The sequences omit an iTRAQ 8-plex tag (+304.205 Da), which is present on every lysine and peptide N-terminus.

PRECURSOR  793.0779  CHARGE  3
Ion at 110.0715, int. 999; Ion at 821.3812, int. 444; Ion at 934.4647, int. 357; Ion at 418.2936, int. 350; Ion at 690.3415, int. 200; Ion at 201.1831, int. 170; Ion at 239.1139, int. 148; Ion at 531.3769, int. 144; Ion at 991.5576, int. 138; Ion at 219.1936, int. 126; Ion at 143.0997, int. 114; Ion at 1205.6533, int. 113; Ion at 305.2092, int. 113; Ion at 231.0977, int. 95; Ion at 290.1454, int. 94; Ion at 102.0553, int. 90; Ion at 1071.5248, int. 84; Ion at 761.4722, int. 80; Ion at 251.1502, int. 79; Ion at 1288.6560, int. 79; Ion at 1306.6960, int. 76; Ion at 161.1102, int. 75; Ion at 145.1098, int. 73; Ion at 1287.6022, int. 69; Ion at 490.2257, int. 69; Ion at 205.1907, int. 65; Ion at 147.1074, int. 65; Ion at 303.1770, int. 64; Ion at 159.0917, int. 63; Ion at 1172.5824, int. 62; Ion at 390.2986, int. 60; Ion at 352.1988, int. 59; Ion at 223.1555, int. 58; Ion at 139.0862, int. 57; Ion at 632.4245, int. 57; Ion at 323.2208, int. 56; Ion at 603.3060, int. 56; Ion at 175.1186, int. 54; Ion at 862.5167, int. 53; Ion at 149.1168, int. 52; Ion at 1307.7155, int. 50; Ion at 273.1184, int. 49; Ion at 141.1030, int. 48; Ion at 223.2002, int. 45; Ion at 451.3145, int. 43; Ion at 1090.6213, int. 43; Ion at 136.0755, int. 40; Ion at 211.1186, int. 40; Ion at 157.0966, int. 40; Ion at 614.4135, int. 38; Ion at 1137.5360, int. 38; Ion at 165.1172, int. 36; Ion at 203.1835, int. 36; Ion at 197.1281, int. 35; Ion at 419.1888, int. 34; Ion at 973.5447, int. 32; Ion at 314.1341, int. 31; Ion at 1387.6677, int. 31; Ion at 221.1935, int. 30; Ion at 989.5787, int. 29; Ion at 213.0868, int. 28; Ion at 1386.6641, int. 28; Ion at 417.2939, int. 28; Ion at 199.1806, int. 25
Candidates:
- ILTETEVDTHLMSLAERD (confidence 0.99)
Mods: only the fixed ones; Theoretical neutral mass: 2376.2149 Da; Intensity explained: 73%; Bond coverage: 16 of 17; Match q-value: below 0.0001; Protein match: Proteasome subunit alpha type (PSMA6, A0A3Q1EK27); Residues: 229-246; Neutral mass: 2376.212 Da
Explained peaks:
102.0553 immonium E
110.0715 immonium H
211.1186 internal-TH-CO
213.0868 internal-TE-H2O
223.1555 internal-HL-CO
231.0977 internal-TE
239.1139 internal-TH
251.1502 internal-HL
273.1184 y2-NH3
290.1454 y2
305.2092 intact tag
352.1988 internal-THL
390.2986 a1
418.2936 b1
419.1888 y3
490.2257 y4
531.3769 b2
603.3060 y5
614.4135 b3-H2O
632.4245 b3
690.3415 y6
761.4722 b4
821.3812 y7
862.5167 b5
934.4647 y8
973.5447 b6-H2O
991.5576 b6
1071.5248 y9
1090.6213 b7
1172.5824 y10
1205.6533 b8
1287.6022 y11
1306.6960 b9
1386.6641 y12
1387.6677 y12 iso1

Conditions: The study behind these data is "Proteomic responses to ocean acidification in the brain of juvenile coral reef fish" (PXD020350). Derived from Acanthochromis polyacanthus. Sample details: material: whole brain; time: juvenile, 5 weeks old; extract: protein, tryptic peptides, SCX fractionated; mixed channels: control and elevated CO2 (short-term, long-term, inter-generational) for sensitive and tolerant parental phenotypes. The enzyme used for digestion was trypsin. What were the spectra measured on? Q Exactive HF.